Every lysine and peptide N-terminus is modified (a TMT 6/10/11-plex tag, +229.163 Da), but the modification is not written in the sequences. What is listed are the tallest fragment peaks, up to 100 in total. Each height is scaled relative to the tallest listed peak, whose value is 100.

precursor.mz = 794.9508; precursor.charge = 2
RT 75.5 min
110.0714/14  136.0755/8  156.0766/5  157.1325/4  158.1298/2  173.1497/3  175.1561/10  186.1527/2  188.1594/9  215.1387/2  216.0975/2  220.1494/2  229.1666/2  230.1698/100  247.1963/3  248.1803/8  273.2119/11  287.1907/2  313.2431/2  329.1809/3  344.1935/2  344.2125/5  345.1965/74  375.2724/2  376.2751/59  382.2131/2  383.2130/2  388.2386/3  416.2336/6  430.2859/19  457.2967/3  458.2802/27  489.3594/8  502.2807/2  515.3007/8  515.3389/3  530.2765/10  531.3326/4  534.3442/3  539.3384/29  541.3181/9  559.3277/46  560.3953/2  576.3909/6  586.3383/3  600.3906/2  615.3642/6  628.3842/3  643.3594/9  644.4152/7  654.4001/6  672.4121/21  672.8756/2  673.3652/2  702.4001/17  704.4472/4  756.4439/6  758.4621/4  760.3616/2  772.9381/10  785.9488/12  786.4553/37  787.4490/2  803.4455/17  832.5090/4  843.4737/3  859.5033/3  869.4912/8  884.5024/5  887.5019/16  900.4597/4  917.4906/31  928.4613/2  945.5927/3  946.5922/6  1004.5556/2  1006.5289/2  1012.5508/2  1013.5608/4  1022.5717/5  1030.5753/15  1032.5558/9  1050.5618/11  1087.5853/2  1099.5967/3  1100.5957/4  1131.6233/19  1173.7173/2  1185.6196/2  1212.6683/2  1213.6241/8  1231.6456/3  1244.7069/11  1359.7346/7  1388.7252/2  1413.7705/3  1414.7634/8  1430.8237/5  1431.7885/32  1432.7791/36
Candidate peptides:
- DITINTYYK [firm]
PTMs: only the fixed ones
Elemental formula: C68[13C]8H119N13[15N]2O21
Calculated mass: 1587.8914 Da
Mass error: -2.7 ppm
Bond coverage: 8 of 8
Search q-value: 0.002
Taxon: Plasmodium falciparum
Peak labels: immonium Y = 136.0755, int. IT = 215.1387, int. NT = 216.0975, whole tag = 230.1698, int. TIN = 329.1809, b1 = 345.1965, y1 = 376.2751, a2 = 430.2859, b2 = 458.2802, a3 = 531.3326, y2 = 539.3384, b3-H2O = 541.3181, b3 = 559.3277, a4 = 644.4152, b4-H2O = 654.4001, b4 = 672.4121, y3 = 702.4001, a5 = 758.4621, p-H2O^2 = 785.9488, b5 = 786.4553, y4 = 803.4455, a6 = 859.5033, b6-H2O = 869.4912, b6 = 887.5019, y5-NH3 = 900.4597, y5 = 917.4906, a7 = 1022.5717, y6 = 1030.5753, b7-H2O = 1032.5558, b7 = 1050.5618, y7 = 1131.6233, b8 = 1213.6241, y8 = 1244.7069

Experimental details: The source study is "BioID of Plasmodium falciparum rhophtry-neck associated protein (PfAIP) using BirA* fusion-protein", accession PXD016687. The sample is from Plasmodium falciparum. Protein digestion was performed with trypsin.